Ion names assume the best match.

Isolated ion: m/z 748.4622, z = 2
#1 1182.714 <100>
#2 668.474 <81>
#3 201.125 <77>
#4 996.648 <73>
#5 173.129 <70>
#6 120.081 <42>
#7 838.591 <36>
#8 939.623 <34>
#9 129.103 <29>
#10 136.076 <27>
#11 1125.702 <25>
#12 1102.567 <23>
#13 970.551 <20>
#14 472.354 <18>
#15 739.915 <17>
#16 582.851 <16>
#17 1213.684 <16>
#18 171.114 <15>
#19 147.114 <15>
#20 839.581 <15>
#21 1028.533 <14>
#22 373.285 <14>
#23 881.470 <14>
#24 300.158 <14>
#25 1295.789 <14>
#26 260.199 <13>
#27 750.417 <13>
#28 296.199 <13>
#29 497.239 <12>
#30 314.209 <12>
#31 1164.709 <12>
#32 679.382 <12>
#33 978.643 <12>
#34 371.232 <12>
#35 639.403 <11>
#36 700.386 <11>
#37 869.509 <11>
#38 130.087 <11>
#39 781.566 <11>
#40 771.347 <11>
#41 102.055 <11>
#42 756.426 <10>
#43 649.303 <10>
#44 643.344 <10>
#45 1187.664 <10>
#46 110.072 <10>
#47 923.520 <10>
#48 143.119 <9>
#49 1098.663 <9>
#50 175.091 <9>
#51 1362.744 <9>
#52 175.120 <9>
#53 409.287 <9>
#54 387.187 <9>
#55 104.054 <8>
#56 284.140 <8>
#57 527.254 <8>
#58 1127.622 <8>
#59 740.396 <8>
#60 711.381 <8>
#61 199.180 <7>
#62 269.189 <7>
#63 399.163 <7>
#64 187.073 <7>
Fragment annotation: 147.114 (y1 +K) | 260.199 (y2 +L) | 373.285 (y3 +L) | 472.354 (y4 +V) | 668.474 (y6 +PV) | 781.566 (y7 +L) | 838.591 (y8 +G) | 939.623 (y9 +T) | 996.648 (y10 +G) | 1125.702 (y11 +E) | 1182.714 (y12 +G) | 1295.789 (y13 +I) | 201.125 (b2 +SL) | 314.209 (b3 +I) | 371.232 (b4 +G) | 129.103 (y1-H2O) | 130.087 (y1-NH3) | 978.643 (y10-H2O) | 1164.709 (y12-H2O) | 582.851 (y12-H2O++) | 639.403 (y13-H2O++) | 296.199 (b3-H2O) | 173.129 (a2) | 143.119 (int IG-CO) | 171.114 (int IG) | 187.073 (int GE) | 300.158 (int IGE) | 102.055 (Imm-E)
Assignment: SLIGEGTGLPVVLLK, 0.99
Mods: none
Chemical formula: C69H122N16O20
Matched intensity: 63%
Cleavages seen: 12 of 14
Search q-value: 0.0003
Source protein: Uncharacterized protein (SAMN02745219_02499, A0A1M6J456)
Position in protein: 62-76
Observed mass: 1494.910 Da
Residues whose order the peaks leave open: S1-L2, P10-V11

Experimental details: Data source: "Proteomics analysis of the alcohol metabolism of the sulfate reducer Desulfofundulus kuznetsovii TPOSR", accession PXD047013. Sample from Desulfofundulus sp. TPOSR. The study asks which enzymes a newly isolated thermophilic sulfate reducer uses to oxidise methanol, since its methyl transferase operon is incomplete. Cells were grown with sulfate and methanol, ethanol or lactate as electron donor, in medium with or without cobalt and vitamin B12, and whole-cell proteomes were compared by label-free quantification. Sample conditions: strain: TPOSR (DSM 110707); genome: GCF_011393055.1; material: cells; treatment: lactate (20 mM) as electron donor; time: mid-exponential phase. For digestion, trypsin was used. Instrument: Orbitrap Exploris 480, HCD.